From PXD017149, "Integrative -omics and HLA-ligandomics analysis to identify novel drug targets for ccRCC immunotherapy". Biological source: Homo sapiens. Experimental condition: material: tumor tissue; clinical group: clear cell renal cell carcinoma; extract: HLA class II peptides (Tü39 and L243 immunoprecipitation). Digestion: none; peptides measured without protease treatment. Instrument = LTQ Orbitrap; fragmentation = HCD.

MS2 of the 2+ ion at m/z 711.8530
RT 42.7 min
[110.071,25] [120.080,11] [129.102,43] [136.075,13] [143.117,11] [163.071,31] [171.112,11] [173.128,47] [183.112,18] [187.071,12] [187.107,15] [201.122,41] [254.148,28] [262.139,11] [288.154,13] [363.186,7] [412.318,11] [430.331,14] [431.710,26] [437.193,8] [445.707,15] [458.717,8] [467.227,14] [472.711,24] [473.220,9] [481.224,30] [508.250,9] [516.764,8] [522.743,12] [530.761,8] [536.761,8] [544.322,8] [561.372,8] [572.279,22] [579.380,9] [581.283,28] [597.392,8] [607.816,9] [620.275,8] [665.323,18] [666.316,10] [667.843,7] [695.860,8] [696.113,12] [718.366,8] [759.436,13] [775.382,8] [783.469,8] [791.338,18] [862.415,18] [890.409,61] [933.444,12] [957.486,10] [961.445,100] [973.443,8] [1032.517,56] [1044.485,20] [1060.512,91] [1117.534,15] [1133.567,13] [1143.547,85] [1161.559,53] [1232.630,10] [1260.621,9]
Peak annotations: 136.075 [Y immonium], 143.117 [VA-CO internal], 163.071 [y2], 171.112 [VA internal], 173.128 [VT-CO internal], 183.112 [VT-H2O internal], 187.071 [b2], 187.107 [VS internal], 201.122 [VT internal], 262.139 [y3], 288.154 [TVS internal], 363.186 [y4], 437.193 [b8-NH3^2], 445.707 [b8^2], 472.711 [b9-NH3^2], 481.224 [b9^2], 530.761 [b10^2], 572.279 [b11-H2O^2], 581.283 [b11^2], 620.275 [b5], 665.323 [b13-H2O^2], 791.338 [b7], 862.415 [a8], 890.409 [b8], 933.444 [a9], 961.445 [b9], 1032.517 [a10], 1060.512 [b10], 1133.567 [a11], 1143.547 [b11-H2O], 1161.559 [b11], 1232.630 [a12], 1260.621 [b12]
What it could be:
#1 GENYRGNVAVTVSG, probability 99%
Modifications: none
Chemical formula: C59H95N19O22
Precursor mass error: +1.1 ppm
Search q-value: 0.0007
From protein: Plasminogen (PLG, P00747)
Location: 280-293
Neutral mass: 1421.691 Da
Residues the ladder does not order: G1-E2, N3-R5, G6-N7, S13-G14